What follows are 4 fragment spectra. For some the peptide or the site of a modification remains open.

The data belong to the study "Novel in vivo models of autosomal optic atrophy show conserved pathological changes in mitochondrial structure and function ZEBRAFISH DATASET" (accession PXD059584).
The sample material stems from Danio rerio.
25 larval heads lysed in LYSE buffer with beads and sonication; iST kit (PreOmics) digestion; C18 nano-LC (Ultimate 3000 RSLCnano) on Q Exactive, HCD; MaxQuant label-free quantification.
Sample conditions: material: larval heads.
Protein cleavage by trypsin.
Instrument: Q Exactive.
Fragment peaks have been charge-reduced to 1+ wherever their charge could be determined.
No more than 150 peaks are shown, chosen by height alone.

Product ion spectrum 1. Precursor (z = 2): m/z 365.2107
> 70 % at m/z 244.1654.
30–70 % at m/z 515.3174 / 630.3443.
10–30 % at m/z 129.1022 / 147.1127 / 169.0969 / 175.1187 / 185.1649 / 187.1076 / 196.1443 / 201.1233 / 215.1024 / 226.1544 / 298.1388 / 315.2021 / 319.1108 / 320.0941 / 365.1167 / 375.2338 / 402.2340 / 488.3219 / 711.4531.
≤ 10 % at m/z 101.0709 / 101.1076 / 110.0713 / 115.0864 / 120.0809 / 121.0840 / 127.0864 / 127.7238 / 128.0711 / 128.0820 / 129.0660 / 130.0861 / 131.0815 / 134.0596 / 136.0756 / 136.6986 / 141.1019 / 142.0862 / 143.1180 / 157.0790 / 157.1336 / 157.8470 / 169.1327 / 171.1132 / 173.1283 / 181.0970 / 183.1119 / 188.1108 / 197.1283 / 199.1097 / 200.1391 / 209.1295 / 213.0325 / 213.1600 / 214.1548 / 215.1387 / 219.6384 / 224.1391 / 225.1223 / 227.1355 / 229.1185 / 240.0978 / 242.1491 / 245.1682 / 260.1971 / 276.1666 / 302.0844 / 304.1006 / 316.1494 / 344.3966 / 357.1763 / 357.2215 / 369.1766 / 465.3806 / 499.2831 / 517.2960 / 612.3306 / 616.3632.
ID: VDLSAPK
Certainty: uncertain, 50%
Alternatives: VDISAPK (uncertain, 50%)
Peaks accounted for for the first candidate: 101.1076 -> imm. K, 129.1022 -> y(1)-H2O, 130.0861 -> y(1)-NH3, 141.1019 -> AP-CO internal, 147.1127 -> y(1), 169.0969 -> AP internal, 173.1283 -> LS-CO internal, 183.1119 -> LS-H2O internal, 187.1076 -> a(2), 188.1108 -> a(2) M+1, 201.1233 -> LS internal, 215.1024 -> b(2), 226.1544 -> y(2)-H2O, 227.1355 -> y(2)-NH3, 229.1185 -> DL internal, 244.1654 -> y(2), 245.1682 -> y(2) M+1, 298.1388 -> DLS-H2O internal, 315.2021 -> y(3), 316.1494 -> DLS internal, 402.2340 -> y(4), 515.3174 -> y(5), 612.3306 -> y(6)-H2O, 630.3443 -> y(6)

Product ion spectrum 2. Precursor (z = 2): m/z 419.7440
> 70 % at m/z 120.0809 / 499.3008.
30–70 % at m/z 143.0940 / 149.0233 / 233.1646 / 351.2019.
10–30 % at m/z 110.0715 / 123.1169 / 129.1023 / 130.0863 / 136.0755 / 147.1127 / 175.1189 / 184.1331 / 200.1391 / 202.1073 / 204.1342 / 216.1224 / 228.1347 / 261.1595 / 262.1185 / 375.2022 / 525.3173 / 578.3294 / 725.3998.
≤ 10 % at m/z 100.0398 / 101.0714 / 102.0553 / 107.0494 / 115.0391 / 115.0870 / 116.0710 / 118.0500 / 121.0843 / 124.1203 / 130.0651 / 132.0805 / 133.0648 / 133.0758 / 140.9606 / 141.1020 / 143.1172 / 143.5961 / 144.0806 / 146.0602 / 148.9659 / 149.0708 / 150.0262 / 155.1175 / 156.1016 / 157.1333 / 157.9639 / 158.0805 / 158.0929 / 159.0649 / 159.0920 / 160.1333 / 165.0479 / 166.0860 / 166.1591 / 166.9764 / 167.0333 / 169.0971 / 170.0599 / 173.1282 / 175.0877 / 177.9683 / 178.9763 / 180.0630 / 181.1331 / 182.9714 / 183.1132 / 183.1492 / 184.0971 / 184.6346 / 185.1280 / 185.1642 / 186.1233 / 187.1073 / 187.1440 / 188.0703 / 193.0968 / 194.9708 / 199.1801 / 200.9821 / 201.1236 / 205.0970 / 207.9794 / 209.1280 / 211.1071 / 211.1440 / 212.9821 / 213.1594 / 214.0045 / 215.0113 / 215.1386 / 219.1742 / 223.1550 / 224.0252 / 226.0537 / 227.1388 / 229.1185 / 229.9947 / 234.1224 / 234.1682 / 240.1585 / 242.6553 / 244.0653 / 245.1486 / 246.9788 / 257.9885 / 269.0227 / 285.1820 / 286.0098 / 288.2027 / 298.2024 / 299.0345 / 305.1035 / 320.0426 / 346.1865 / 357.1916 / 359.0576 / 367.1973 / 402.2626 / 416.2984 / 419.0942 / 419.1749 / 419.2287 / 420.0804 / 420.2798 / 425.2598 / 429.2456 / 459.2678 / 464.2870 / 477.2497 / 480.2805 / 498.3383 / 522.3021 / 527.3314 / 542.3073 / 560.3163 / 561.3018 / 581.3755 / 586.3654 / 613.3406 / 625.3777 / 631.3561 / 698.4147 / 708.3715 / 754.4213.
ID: LFNLFGK
Certainty: probable, 95%
Formula: C42H63N9O9
Error: -1.7 ppm
Intensity explained: 35%
Peaks accounted for: 120.0809 -> imm. F, 121.0843 -> imm. F M+1, 129.1023 -> y(1)-H2O, 130.0863 -> y(1)-NH3, 147.1127 -> y(1), 186.1233 -> y(2)-H2O, 187.1073 -> y(2)-NH3, 204.1342 -> y(2), 233.1646 -> a(2), 234.1682 -> a(2) M+1, 261.1595 -> b(2), 351.2019 -> y(3), 357.1916 -> b(3)-H2O, 375.2022 -> b(3), 464.2870 -> y(4), 561.3018 -> y(5)-NH3, 578.3294 -> y(5), 708.3715 -> y(6)-NH3, 725.3998 -> y(6)

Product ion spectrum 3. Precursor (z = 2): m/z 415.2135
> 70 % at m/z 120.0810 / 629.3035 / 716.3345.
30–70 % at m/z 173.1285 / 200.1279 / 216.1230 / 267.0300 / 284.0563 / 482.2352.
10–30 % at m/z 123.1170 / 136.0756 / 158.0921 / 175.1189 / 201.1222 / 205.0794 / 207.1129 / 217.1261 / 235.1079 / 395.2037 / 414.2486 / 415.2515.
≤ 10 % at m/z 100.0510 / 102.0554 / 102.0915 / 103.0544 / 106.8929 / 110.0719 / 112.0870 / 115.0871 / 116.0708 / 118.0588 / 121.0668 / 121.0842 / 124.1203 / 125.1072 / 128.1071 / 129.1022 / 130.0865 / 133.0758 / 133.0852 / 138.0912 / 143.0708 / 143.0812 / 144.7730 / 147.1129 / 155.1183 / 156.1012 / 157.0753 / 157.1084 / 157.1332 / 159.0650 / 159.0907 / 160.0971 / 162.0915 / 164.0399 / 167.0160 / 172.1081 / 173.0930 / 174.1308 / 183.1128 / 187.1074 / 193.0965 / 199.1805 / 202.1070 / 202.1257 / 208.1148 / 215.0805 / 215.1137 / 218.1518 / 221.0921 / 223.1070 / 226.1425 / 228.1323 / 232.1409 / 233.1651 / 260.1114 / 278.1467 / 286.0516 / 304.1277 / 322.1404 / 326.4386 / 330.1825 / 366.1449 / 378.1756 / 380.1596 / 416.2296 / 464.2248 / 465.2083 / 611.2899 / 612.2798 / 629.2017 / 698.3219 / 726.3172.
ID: LSFSYGR
Certainty: secure, 98%
Formula: C38H56N10O11
Error: -0.7 ppm
Intensity explained: 57%
Peaks accounted for: 112.0870 -> imm. R-NH3, 120.0810 -> imm. F, 121.0842 -> imm. F M+1, 136.0756 -> imm. Y, 157.1084 -> y(1)-H2O, 158.0921 -> y(1)-NH3, 173.1285 -> a(2), 174.1308 -> a(2) M+1, 175.1189 -> y(1), 183.1128 -> b(2)-H2O, 193.0965 -> YG-CO internal, 201.1222 -> b(2), 202.1257 -> b(2) M+1, 207.1129 -> SF-CO internal, 208.1148 -> SF-CO internal M+1, 215.1137 -> y(2)-NH3, 221.0921 -> YG internal, 232.1409 -> y(2), 235.1079 -> SF internal, 304.1277 -> SFS-H2O internal, 322.1404 -> SFS internal, 330.1825 -> b(3)-H2O, 378.1756 -> y(3)-NH3, 395.2037 -> y(3), 464.2248 -> y(4)-H2O, 465.2083 -> y(4)-NH3, 482.2352 -> y(4), 611.2899 -> y(5)-H2O, 612.2798 -> y(5)-NH3, 629.3035 -> y(5), 698.3219 -> y(6)-H2O, 716.3345 -> y(6)

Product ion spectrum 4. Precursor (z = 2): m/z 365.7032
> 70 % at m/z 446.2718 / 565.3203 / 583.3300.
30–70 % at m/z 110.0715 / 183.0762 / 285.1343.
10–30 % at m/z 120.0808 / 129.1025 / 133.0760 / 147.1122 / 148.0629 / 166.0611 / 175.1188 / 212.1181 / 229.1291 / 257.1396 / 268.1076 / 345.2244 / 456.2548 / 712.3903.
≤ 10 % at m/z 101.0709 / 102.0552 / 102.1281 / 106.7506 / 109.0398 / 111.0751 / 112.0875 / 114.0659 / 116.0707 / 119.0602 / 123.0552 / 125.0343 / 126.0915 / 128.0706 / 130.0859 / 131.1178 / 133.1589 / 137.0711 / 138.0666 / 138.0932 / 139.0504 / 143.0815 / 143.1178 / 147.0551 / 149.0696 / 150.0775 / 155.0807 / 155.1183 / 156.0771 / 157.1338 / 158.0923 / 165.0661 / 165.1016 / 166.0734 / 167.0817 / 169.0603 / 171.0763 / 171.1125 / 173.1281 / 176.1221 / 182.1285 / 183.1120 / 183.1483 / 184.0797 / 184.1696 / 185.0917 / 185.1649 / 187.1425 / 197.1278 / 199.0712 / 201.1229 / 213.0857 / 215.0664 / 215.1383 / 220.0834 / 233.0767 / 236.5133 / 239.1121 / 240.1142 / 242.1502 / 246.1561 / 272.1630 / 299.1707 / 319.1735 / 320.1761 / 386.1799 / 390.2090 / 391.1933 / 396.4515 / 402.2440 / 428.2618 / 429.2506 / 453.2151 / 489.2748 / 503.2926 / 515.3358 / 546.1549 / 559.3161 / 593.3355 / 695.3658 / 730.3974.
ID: unknown